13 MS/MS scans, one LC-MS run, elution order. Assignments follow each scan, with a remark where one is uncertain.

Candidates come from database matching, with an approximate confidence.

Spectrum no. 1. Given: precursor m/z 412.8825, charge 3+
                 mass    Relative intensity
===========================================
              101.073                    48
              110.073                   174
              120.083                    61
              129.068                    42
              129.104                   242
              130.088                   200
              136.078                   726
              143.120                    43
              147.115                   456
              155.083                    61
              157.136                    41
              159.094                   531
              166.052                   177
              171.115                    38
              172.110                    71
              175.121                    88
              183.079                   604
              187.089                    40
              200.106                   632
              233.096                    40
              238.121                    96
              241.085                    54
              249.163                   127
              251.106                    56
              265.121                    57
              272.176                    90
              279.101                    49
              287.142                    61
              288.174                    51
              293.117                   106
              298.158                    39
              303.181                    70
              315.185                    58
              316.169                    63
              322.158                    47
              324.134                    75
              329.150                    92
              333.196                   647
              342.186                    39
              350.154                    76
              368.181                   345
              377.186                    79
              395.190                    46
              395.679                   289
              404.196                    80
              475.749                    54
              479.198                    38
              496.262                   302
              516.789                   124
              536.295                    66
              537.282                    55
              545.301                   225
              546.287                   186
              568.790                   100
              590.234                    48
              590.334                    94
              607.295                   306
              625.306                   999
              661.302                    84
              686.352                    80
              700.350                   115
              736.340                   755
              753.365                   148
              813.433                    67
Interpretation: VGEHLYYQAR with an M+1 precursor (0.70)
Labelled peaks: 175.121 y1 | 537.282 y4 | 700.350 y5 | 813.433 y6 | 475.749 y7(2+) | 568.790 y9(2+) | 536.295 b5 | 129.104 a2 | 101.073 Q immonium | 110.073 H immonium | 136.078 Y immonium

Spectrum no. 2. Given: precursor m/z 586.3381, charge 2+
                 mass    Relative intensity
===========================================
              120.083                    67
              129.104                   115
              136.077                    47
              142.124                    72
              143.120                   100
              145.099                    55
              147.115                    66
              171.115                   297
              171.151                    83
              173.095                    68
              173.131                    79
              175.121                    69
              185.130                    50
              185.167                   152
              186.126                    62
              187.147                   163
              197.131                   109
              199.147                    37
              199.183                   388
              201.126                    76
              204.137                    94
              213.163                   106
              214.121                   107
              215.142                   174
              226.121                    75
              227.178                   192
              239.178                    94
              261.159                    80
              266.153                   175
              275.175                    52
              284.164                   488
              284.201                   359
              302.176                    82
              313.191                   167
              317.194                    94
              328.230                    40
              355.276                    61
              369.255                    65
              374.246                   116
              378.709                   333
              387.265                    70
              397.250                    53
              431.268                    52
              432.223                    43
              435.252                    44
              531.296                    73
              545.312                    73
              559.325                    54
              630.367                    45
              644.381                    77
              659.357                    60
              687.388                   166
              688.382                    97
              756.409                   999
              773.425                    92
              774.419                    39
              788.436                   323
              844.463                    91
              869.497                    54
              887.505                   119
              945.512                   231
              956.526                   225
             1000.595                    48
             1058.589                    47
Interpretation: LTSLPQVDAAR with an M+1 precursor (0.99)
Intensity explained: 39%
Residues the ladder does not order: L1-T2
Labelled peaks: 175.121 y1 | 317.194 y3 | 432.223 y4 | 531.296 y5 | 266.153 y5(2+) | 659.357 y6 | 756.409 y7 | 378.709 y7(2+) | 869.497 y8 | 435.252 y8(2+) | 956.526 y9 | 215.142 b2 | 302.176 b3 | 197.131 b2-H2O | 284.164 b3-H2O | 397.250 b4-H2O | 187.147 a2

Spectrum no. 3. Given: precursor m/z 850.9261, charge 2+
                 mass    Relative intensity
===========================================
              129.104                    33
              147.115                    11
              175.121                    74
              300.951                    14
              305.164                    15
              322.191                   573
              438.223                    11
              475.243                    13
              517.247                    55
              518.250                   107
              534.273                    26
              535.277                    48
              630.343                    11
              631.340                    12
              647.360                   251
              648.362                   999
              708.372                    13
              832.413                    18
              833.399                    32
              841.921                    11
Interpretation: KIDMTLNTADTDAYK with an M+1 precursor (0.40)
Labelled peaks: 147.115 y1

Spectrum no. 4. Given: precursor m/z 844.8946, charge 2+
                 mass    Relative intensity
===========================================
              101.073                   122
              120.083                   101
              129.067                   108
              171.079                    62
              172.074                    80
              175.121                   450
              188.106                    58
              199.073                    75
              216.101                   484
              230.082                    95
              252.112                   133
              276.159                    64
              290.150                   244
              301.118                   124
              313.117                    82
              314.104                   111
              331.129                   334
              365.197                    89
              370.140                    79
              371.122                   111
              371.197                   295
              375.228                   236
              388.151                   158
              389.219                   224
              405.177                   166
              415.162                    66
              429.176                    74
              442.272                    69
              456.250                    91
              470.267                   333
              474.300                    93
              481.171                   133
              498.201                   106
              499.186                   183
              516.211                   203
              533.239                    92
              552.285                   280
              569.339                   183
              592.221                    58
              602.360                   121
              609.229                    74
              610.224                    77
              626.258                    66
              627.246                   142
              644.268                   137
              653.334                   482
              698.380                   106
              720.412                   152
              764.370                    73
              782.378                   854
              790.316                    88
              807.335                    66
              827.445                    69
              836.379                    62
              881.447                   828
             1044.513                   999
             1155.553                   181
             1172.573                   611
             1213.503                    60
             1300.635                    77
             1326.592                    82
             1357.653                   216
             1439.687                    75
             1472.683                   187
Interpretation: TNDGQQYVETYVDR with an M+1 precursor (0.99)
Intensity explained: 73%
Residues the ladder does not order: T1-N2
Labelled peaks: 175.121 y1 | 290.150 y2 | 389.219 y3 | 552.285 y4 | 653.334 y5 | 782.378 y6 | 881.447 y7 | 1044.513 y8 | 1172.573 y9 | 1300.635 y10 | 1357.653 y11 | 1472.683 y12 | 216.101 b2 | 331.129 b3 | 388.151 b4 | 516.211 b5 | 644.268 b6 | 807.335 b7 | 764.370 y6-H2O | 1155.553 y9-NH3 | 199.073 b2-NH3 | 313.117 b3-H2O | 314.104 b3-NH3 | 370.140 b4-H2O | 371.122 b4-NH3 | 498.201 b5-H2O | 499.186 b5-NH3 | 626.258 b6-H2O | 627.246 b6-NH3 | 790.316 b7-NH3 | 188.106 a2 | 230.082 internal ND | 301.118 internal DGQ | 415.162 internal NDGQ | 429.176 internal DGQQ | 101.073 Q immonium

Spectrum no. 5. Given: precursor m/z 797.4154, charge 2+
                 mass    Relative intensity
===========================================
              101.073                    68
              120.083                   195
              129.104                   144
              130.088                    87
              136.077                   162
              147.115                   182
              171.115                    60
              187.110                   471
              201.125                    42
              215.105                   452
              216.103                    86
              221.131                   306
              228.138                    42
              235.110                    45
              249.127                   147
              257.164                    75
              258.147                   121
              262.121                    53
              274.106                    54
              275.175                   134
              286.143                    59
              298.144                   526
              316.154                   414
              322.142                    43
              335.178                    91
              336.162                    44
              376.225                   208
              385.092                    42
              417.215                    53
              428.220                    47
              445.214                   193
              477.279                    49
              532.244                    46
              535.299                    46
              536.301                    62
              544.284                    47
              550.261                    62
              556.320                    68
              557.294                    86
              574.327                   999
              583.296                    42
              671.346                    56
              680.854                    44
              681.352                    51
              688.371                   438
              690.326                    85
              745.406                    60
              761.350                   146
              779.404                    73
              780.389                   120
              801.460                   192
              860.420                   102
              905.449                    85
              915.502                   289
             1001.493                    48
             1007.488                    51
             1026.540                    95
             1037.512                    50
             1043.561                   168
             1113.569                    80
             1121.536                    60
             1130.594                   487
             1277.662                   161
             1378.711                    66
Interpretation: DVTFSQNLNPTTQK with an M+1 precursor (0.99)
Intensity explained: 80%
Residues the ladder does not order: D1-V2, P10-T11
Labelled peaks: 147.115 y1 | 275.175 y2 | 376.225 y3 | 574.327 y5 | 688.371 y6 | 801.460 y7 | 915.502 y8 | 1043.561 y9 | 1130.594 y10 | 1277.662 y11 | 1378.711 y12 | 215.105 b2 | 316.154 b3 | 550.261 b5 | 905.449 b8 | 129.104 y1-H2O | 130.088 y1-NH3 | 257.164 y2-H2O | 258.147 y2-NH3 | 556.320 y5-H2O | 671.346 y6-NH3 | 1026.540 y9-NH3 | 1113.569 y10-NH3 | 680.854 y12-H2O(2+) | 681.352 y12-NH3(2+) | 298.144 b3-H2O | 445.214 b4-H2O | 532.244 b5-H2O | 187.110 a2 | 201.125 internal VT | 221.131 internal TF-CO | 228.138 internal NL | 235.110 internal FS | 249.127 internal TF | 336.162 internal TFS | 428.220 internal PTTQ | 101.073 Q immonium | 120.083 F immonium

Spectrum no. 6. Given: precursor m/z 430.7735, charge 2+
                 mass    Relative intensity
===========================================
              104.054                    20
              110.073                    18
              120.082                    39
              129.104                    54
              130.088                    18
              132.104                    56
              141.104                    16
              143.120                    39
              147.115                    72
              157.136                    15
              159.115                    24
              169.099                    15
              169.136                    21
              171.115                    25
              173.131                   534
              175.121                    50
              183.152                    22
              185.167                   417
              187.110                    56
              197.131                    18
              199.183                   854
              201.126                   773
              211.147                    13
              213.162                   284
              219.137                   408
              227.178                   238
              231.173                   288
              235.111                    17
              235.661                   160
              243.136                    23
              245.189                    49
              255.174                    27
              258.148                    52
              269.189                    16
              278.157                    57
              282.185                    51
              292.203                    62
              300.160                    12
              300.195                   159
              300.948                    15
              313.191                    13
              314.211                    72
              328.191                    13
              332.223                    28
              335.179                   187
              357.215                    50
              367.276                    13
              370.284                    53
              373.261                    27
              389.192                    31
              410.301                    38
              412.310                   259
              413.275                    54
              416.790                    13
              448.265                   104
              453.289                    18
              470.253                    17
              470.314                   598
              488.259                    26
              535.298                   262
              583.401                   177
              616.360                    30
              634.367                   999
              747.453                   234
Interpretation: IIVSLGMK (0.99)
Intensity explained: 41%
Peptide ends: one end was not made by the enzyme
Residues the ladder does not order: none
Labelled peaks: 147.115 y1 | 278.157 y2 | 335.179 y3 | 448.265 y4 | 535.298 y5 | 634.367 y6 | 747.453 y7 | 227.178 b2 | 129.104 y1-H2O | 130.088 y1-NH3 | 616.360 y6-H2O | 199.183 a2 | 258.148 internal SLG | 282.185 internal IVS-H2O | 300.195 internal IVS | 357.215 internal VSLG | 389.192 internal SLGM | 104.054 M immonium

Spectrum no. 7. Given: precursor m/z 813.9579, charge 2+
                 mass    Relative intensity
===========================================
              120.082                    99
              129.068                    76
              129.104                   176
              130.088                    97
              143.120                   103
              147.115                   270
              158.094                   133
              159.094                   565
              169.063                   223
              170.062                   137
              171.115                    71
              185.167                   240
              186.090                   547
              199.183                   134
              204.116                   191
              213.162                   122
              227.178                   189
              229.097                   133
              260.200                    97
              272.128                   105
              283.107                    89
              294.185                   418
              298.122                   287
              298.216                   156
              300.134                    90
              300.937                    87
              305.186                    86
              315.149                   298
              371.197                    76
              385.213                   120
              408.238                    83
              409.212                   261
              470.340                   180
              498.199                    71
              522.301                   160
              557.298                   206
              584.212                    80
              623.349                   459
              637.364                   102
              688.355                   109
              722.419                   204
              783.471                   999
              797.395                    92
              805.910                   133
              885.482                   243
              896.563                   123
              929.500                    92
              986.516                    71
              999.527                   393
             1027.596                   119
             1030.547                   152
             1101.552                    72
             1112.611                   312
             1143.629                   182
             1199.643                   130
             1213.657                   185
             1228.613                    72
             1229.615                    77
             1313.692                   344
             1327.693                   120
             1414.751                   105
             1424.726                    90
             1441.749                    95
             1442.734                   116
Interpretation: VIN[Deamidated]GVLTLQMPNQAK (0.90)
Intensity explained: 14%
Residues the ladder does not order: V1-I2, N3-G4, L8-Q9, M10-A14
Labelled peaks: 147.115 y1 | 688.355 y6 | 929.500 y8 | 1030.547 y9 | 1143.629 y10 | 1414.751 y13 | 213.162 b2 | 385.213 b4 | 129.104 y1-H2O | 130.088 y1-NH3 | 185.167 a2

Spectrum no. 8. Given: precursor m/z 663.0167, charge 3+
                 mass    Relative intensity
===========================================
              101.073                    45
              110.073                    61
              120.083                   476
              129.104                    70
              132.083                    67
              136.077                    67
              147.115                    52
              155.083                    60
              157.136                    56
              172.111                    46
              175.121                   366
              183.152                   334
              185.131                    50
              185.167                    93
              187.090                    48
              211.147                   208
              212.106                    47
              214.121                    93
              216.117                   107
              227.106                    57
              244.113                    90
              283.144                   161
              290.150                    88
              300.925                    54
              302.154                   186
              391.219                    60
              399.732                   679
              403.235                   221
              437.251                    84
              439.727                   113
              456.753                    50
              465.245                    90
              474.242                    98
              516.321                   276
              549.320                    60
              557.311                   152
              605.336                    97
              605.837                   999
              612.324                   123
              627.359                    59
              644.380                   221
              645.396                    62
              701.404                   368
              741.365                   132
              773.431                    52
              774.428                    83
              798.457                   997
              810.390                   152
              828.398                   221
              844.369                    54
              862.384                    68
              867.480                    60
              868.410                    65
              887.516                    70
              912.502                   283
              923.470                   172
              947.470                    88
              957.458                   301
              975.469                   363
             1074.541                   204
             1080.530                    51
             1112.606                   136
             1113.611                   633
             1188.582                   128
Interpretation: IVDHFESFVNPGQLIDR with an M+1 precursor (0.99)
Intensity explained: 58%
Residues the ladder does not order: I1-F5
Labelled peaks: 175.121 y1 | 290.150 y2 | 403.235 y3 | 516.321 y4 | 644.380 y5 | 701.404 y6 | 798.457 y7 | 399.732 y7(2+) | 912.502 y8 | 456.753 y8(2+) | 612.324 b5 | 741.365 b6 | 828.398 b7 | 975.469 b8 | 1074.541 b9 | 1188.582 b10 | 627.359 y5-NH3 | 391.219 y7-NH3(2+) | 810.390 b7-H2O | 957.458 b8-H2O | 185.167 a2 | 947.470 a8 | 155.083 internal PG | 212.106 internal NP | 214.121 internal VN | 283.144 internal PGQ | 101.073 Q immonium | 110.073 H immonium | 120.083 F immonium

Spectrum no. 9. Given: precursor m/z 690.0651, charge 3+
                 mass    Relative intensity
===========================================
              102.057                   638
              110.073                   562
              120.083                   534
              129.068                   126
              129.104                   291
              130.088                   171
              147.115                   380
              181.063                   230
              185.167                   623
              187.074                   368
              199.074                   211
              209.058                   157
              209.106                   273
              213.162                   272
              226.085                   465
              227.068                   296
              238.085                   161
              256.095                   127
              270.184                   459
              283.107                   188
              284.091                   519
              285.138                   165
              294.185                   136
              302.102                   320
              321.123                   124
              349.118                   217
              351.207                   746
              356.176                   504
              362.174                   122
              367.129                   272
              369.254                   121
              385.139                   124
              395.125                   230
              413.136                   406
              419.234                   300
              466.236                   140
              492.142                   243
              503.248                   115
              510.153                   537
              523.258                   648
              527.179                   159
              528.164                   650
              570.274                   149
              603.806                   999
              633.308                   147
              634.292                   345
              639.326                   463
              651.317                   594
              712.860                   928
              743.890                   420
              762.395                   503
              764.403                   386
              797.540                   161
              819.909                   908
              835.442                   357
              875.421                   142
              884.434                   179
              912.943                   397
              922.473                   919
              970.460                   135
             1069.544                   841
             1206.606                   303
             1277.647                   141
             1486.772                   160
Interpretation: VIGVLVPTTHTNFADEIIK with an M+1 precursor (0.90)
Intensity explained: 20%
Residues the ladder does not order: V1-I2, L5-V6, P7-I18
Labelled peaks: 147.115 y1 | 1486.772 y13 | 743.890 y13(2+) | 213.162 b2 | 270.184 b3 | 369.254 b4 | 129.104 y1-H2O | 130.088 y1-NH3 | 185.167 a2 | 102.057 E immonium | 110.073 H immonium | 120.083 F immonium

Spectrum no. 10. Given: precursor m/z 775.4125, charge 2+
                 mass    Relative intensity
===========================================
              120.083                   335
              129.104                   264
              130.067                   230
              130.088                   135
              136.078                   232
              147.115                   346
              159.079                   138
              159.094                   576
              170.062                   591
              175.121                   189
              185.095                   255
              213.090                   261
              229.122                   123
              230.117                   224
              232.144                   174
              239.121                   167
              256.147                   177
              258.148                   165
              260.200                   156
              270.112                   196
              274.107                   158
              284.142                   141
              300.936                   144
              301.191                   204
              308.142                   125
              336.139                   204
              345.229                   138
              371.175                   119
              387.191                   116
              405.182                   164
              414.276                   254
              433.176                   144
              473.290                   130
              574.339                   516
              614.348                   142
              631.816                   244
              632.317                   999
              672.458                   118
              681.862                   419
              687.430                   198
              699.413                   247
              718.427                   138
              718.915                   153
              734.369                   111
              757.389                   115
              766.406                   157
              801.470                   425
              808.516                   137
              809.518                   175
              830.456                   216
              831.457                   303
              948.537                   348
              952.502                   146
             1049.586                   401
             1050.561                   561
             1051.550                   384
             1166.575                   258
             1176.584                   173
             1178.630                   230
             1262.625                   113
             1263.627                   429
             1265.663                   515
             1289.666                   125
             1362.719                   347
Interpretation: WPSETFNITQLGR with an M+1 precursor (0.90)
Intensity explained: 34%
Residues the ladder does not order: none
Labelled peaks: 175.121 y1 | 232.144 y2 | 345.229 y3 | 473.290 y4 | 574.339 y5 | 687.430 y6 | 801.470 y7 | 948.537 y8 | 1049.586 y9 | 1178.630 y10 | 1265.663 y11 | 1362.719 y12 | 681.862 y12(2+) | 284.142 b2 | 371.175 b3 | 256.147 a2 | 120.083 F immonium | 159.094 W immonium

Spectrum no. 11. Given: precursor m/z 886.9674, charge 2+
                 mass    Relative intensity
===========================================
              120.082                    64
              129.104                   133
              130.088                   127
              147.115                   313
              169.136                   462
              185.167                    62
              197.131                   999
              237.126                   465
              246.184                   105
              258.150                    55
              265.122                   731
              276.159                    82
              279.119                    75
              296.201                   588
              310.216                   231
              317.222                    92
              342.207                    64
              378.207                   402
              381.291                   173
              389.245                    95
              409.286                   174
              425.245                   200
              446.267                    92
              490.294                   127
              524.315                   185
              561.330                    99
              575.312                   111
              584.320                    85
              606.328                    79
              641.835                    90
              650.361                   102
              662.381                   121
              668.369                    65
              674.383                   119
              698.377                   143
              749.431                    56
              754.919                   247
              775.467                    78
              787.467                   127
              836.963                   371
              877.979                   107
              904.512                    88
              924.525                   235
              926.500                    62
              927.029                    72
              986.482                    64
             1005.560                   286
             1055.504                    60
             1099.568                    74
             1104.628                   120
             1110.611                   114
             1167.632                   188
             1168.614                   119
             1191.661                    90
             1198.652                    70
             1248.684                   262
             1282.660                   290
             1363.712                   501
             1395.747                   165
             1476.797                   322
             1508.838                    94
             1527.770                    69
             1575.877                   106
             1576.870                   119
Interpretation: TYLLDGWHLVEEAVK (0.90)
Intensity explained: 42%
Residues the ladder does not order: T1-Y2
Labelled peaks: 147.115 y1 | 246.184 y2 | 317.222 y3 | 446.267 y4 | 575.312 y5 | 674.383 y6 | 787.467 y7 | 924.525 y8 | 1110.611 y9 | 1167.632 y10 | 584.320 y10(2+) | 1282.660 y11 | 641.835 y11(2+) | 1395.747 y12 | 698.377 y12(2+) | 1508.838 y13 | 754.919 y13(2+) | 265.122 b2 | 378.207 b3 | 986.482 b8 | 1099.568 b9 | 1198.652 b10 | 1527.770 b13 | 129.104 y1-H2O | 130.088 y1-NH3 | 237.126 a2 | 877.979 parent-H2O(2+) | 342.207 internal LLD

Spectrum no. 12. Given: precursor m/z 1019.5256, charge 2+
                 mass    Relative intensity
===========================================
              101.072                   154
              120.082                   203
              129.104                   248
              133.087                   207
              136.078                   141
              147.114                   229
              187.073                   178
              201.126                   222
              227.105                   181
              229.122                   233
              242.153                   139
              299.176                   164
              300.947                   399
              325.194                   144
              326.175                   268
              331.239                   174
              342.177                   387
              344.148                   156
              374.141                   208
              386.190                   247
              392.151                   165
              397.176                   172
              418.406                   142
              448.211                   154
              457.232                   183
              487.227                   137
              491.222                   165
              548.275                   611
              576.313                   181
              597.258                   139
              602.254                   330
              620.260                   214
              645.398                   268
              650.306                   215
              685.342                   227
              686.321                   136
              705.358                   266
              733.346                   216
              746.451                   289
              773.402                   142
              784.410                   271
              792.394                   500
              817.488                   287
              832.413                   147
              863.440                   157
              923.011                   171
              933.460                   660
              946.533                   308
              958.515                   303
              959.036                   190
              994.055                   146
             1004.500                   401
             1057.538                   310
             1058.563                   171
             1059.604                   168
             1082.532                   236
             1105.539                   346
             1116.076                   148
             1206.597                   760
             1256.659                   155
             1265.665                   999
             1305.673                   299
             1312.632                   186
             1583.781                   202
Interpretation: VNQIGTLTETFDAIEM[Carbamidomethyl]AK (0.20); else VNQIGTLTETFD[Carbamidomethyl]AIEMAK (0.10); else VNQIGTLTETFDAIE[Carbamidomethyl]MAK (0.10)
Same sequence; the site is what is uncertain.
Labelled peaks (top candidate): 147.114 y1 | 1082.532 y9 | 1312.632 y11 | 1583.781 y14 | 792.394 y14(2+) | 342.177 b3 | 129.104 y1-H2O | 201.126 y2-NH3 | 101.072 Q immonium | 120.082 F immonium

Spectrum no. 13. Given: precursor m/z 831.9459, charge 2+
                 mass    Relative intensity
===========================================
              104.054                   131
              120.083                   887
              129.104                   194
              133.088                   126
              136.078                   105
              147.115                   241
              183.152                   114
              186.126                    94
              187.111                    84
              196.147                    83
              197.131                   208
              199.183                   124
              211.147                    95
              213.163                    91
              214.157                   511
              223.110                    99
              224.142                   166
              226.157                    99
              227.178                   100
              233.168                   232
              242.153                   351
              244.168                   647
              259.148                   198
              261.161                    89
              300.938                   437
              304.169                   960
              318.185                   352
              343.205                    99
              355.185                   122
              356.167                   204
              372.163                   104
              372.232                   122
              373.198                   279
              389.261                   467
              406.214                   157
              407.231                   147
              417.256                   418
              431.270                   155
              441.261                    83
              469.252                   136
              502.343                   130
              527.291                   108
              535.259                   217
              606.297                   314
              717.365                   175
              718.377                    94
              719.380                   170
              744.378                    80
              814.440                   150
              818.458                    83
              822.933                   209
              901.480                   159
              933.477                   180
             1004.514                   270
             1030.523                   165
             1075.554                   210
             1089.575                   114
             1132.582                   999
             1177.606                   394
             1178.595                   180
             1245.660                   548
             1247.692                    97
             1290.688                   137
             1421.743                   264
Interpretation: QIMIFEALGW[Oxidation]DVPK (0.70)
Labelled peaks: 147.115 y1 | 244.168 y2 | 717.365 y6 | 901.480 y8 | 1030.523 y9 | 1177.606 y10 | 1290.688 y11 | 1421.743 y12 | 242.153 b2 | 373.198 b3 | 129.104 y1-H2O | 226.157 y2-H2O | 224.142 b2-H2O | 355.185 b3-H2O | 356.167 b3-NH3 | 469.252 b4-NH3 | 744.378 b6-H2O | 214.157 a2 | 822.933 parent-H2O(2+) | 104.054 M immonium | 120.083 F immonium

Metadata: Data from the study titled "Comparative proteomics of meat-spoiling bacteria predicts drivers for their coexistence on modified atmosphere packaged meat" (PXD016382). Proteolytic enzyme: trypsin. Mass spectrometer Q Exactive HF-X, fragmentation HCD.